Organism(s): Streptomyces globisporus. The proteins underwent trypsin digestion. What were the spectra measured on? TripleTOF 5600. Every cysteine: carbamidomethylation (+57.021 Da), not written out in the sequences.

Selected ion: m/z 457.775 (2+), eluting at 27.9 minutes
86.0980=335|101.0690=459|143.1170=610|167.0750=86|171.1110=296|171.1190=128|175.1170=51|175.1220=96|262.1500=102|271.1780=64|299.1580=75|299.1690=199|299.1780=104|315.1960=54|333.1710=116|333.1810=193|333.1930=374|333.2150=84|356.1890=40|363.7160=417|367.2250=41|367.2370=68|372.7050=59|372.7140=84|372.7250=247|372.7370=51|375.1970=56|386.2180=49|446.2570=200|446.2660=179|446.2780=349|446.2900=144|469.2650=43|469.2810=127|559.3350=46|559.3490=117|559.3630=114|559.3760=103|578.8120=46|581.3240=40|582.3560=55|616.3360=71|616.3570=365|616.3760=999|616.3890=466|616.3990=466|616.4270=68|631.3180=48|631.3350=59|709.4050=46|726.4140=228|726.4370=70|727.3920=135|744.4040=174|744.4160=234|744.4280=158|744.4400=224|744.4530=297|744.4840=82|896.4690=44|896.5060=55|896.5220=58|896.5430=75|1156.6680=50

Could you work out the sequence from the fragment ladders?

The precursor, m/z 457.775 with charge state 2+, has neutral mass 913.535 Da.

From the C-terminus, the y series, with water plus one proton (19.018) as its origin:
y1 175.1170: +156.0992 = R
y2 262.1500: +87.0330 = S
y3 333.1930: +71.0430 = A
y4 446.2780: +113.0850 = L/I
y5 559.3630: +113.0850 = L/I
y6 616.3760: +57.0130 = G
y7 744.4400: +128.0640 = Q
MH+ - last y ion: 170.10 = perhaps A + V, or G + L/I (order unknown)

Stepping through the b ions from the N-terminus, beginning from a proton (1.007):
b2 171.1110: +170.1037 = perhaps A + V, or G + L/I (order unknown)
b3 299.1690: +128.0580 = Q
b4 356.1890: +57.0200 = G
b5 469.2810: +113.0920 = L/I
b6 582.3560: +113.0750 = L/I
Gap from the last b ion to MH+ - H2O: 314.18 = perhaps K + W (order unknown)

Result: [gap 170.1037]QGLLASR, incomplete where a mass is shown. Mass does not tell L from I, so L stands for either.

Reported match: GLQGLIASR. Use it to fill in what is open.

170.1037 = GL (calculated 170.106)
Total: 913.535 Da calculated, 913.535 Da from the precursor.

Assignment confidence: 99%
Peaks accounted for: y6 (616.3760), a2 (143.1170), y7-H2O^2 (363.7160), y3 (333.1930), y4 (446.2780), imm(L/I) (86.0980), b2 (171.1110), y7^2 (372.7250), y7 (744.4400), b3 (299.1690), b5 (469.2810), y5 (559.3630), y2 (262.1500), y7-H2O (726.4370), a3 (271.1780), b6 (582.3560), y1 (175.1170), b4 (356.1890)